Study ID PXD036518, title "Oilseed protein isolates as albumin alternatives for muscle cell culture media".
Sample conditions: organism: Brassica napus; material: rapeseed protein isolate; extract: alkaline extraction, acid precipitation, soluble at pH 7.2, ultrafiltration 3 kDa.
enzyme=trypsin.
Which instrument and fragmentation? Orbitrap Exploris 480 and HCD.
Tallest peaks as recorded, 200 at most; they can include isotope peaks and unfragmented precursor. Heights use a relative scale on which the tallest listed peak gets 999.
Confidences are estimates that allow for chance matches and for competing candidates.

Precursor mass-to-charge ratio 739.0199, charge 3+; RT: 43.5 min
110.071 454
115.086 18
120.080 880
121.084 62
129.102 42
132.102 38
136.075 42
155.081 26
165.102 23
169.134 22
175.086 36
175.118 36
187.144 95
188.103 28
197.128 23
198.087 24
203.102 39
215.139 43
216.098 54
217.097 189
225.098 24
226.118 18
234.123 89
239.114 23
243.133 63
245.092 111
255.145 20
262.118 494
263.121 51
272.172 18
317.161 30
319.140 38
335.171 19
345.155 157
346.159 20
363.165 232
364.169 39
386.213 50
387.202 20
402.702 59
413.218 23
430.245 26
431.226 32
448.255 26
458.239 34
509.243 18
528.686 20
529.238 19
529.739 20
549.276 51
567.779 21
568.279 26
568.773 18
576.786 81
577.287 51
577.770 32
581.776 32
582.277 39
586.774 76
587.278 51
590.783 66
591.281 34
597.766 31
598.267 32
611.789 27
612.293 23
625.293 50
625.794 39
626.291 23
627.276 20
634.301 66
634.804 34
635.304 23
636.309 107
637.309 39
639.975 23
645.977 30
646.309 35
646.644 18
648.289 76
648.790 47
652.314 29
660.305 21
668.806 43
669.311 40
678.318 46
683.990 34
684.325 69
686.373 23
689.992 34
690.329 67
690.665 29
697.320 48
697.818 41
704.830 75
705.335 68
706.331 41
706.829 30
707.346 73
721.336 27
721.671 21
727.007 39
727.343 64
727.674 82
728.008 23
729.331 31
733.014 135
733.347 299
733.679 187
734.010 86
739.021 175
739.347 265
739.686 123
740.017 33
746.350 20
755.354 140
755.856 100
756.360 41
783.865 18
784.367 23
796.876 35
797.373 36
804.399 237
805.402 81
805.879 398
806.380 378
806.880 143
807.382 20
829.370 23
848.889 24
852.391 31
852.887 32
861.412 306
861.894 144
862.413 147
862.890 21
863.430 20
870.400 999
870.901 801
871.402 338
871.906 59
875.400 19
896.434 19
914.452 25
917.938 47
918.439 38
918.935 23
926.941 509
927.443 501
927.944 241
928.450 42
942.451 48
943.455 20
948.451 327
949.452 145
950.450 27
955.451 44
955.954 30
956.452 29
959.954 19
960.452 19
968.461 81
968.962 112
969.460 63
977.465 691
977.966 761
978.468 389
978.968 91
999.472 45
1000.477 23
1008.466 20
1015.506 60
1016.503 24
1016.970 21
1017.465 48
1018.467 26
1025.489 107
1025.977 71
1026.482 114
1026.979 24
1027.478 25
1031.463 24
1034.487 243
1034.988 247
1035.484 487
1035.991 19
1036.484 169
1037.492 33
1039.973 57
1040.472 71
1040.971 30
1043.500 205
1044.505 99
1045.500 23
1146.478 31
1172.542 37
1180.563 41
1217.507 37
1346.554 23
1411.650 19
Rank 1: not identified
Measured neutral mass: 2214.038 Da